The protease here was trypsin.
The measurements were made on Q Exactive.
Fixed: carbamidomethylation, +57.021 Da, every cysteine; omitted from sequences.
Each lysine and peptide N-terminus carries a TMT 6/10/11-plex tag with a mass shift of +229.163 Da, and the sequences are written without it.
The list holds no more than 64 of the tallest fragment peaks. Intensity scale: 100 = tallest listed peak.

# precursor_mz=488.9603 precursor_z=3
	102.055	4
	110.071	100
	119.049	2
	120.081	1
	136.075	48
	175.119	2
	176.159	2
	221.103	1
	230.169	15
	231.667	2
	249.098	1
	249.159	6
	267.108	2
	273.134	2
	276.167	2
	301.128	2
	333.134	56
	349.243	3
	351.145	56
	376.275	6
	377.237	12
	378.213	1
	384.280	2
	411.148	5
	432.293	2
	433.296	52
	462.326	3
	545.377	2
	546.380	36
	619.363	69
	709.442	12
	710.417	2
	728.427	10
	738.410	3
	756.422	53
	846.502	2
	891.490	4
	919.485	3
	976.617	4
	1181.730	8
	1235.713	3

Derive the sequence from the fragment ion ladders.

With m/z 488.9603 and charge 3+, the precursor has a neutral mass of 1463.859 Da.

From the C-terminus, the y series, with water plus one proton (19.018) as its origin:
y1 376.275: +357.257 = K(+229.16)
y2 433.296: +57.021 = G
y3 546.380: +113.084 = L/I
y4 709.442: +163.062 = Y
y5 846.502: +137.060 = H
What is left from the last y ion to MH+: 618.36 = a gap, left open

Reading the b ions from the N-terminus, with a proton (1.007) as the start:
b1 377.237: +376.230 = F with the terminal +229.16
b3 619.363: +242.126 = tentatively E + L/I, order unknown
b4 756.422: +137.059 = H
b5 919.485: +163.063 = Y
(MH+ - H2O) less the final b ion: 527.37 = a gap, left open

The steps fix F<gap 242.126>HYLGK, where a mass stands for residues that they leave open. I and L are not distinguished.

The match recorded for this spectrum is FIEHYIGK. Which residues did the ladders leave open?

The gap of 242.126 is IE, calculated 242.127.
The peptide's calculated mass is 1463.854 Da.

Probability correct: 0.99
Annotation:
ion	m/z
y1+	376.28
y2+	433.30
y3+	546.38
y4+	709.44
y5+	846.50
b1+	377.24
b3+	619.36
b4+	756.42
b5+	919.49
b4-H2O+	738.41
a1+	349.24
a2+	462.33
a4+	728.43
a5+	891.49
internal EH-H2O	249.10
internal EH	267.11
internal HY-CO	273.13
internal HY	301.13
imm(E)	102.06
imm(H)	110.07
imm(F)	120.08
imm(Y)	136.08
tag ion	230.17